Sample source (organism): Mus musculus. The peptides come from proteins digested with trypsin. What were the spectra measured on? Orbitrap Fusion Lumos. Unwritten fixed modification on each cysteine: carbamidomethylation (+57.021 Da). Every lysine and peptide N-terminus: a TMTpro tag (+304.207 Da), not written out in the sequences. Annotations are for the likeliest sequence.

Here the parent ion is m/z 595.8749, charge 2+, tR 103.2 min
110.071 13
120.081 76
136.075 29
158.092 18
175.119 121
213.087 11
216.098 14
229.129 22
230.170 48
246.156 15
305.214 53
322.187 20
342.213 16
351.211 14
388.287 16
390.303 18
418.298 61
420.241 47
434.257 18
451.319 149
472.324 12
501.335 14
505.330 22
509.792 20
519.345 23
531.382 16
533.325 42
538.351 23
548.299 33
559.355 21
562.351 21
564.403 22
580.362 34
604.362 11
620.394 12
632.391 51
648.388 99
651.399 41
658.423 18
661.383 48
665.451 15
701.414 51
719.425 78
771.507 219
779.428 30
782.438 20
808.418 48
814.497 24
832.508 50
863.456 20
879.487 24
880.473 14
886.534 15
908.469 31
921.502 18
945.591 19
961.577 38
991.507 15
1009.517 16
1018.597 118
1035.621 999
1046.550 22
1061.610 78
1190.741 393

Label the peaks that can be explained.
[(158.092, "y1-NH3+"), (175.119, "y1+"), (229.129, "y2-NH3+"), (246.156, "y2+"), (305.214, "intact tag"), (342.213, "y3-NH3+"), (420.241, "b1+"), (472.324, "y4+"), (505.330, "a2+"), (533.325, "b2+"), (559.355, "y5+"), (632.391, "b3+"), (658.423, "y6+"), (701.414, "b4-H2O+"), (719.425, "b4+"), (771.507, "y7+"), (814.497, "b5-H2O+"), (832.508, "b5+"), (945.591, "b6+"), (1190.741, "parent+")]

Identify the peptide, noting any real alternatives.
DLVSLLAR
Match confidence: 99%
Apparently also in the isolation window: LTEMETMQSQLMAEK [z=4] - y1+ 451.319, b2+ 519.345, y2+ 580.362, b3+ 648.388, y3+ 651.399, b4+ 779.428, y4+ 782.438, b5+ 908.469, b6+ 1009.517